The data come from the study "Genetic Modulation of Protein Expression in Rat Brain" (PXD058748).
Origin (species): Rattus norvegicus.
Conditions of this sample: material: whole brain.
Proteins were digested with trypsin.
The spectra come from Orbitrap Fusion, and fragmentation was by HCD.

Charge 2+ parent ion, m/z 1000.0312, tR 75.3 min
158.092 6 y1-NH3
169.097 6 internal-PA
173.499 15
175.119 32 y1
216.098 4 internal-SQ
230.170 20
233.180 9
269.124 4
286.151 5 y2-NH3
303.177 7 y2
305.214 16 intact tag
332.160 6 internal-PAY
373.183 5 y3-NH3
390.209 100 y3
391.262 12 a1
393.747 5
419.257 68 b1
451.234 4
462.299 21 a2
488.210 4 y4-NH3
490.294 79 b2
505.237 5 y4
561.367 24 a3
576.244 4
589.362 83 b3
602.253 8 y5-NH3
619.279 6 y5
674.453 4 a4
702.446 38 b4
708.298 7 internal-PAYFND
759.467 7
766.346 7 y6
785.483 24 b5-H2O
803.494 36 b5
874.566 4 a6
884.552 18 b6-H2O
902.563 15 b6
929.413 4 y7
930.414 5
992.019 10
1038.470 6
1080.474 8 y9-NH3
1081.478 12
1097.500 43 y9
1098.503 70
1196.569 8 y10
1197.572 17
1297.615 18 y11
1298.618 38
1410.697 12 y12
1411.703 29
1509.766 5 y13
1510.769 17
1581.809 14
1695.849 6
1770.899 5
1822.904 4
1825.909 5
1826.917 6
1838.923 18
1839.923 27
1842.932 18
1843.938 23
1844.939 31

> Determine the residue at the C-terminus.
It is arginine (R).

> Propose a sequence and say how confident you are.
[TMTpro]-NAVITVPAYFNDSQR - 99%

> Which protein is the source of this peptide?
Heat shock 70 kDa protein 1B (Hspa1b, P0DMW1), residues 141 to 155; number of other genes with the same peptide: 2.

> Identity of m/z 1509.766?
Ion y13 is the peak at m/z 1509.766: the last 13 residues (VITVPAYFNDSQR), charge 1+.

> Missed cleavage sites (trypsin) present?
Missed cleavages: none.

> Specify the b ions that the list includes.
b1, b2, b3, b4, b5 and b6.